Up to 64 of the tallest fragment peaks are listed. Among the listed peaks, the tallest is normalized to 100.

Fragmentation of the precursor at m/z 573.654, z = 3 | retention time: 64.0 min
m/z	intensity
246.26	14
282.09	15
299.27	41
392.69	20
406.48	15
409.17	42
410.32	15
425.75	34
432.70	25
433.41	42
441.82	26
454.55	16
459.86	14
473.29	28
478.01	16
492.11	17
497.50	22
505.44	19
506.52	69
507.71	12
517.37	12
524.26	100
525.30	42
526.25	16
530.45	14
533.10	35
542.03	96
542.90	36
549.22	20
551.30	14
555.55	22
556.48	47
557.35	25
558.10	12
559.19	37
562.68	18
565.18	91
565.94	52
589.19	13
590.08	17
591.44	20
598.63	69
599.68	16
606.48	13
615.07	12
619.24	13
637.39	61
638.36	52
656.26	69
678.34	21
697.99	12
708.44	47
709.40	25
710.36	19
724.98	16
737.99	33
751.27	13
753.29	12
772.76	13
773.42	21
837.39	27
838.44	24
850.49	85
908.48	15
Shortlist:
  GRGIAAALTAEALDYAR (very strong)
Bond coverage: 11 of 16 | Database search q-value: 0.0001
Interpreted peaks:
| m/z | ion |
|---|---|
| 524.26 | y4 |
| 542.03 | b12^2 |
| 656.26 | b14^2 |
| 506.52 | b11^2 |
| 598.63 | b13^2 |
| 637.39 | y5 |
| 708.44 | y6 |
| 525.30 | y4 isotope |
| 409.17 | y3 |
| 299.27 | b7^2 |
| 837.39 | y7 |
| 441.82 | b10^2 |
| 709.40 | y6 isotope |
| 505.44 | y9^2 |
| 724.98 | y14^2 |
| 406.48 | b9^2 |
| 908.48 | y8 |
| 410.32 | y3 isotope |
| 246.26 | y2 |
| 753.29 | y15^2 |

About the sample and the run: Label-free quantitative proteomics of the free-living diazotroph Azotobacter chroococcum grown under nitrogen-fixing (diazotrophic) and/or phosphorus-mobilizing conditions. Cells were sampled at matched growth and consumption rates to compare proteome changes between conditions. The dataset was later reanalysed to test how statistical methods affect functional enrichment. Digest: trypsin. Fragmentation was carried out by CID, with Orbitrap Fusion as the instrument. Fragment tolerance: 0.5 m/z.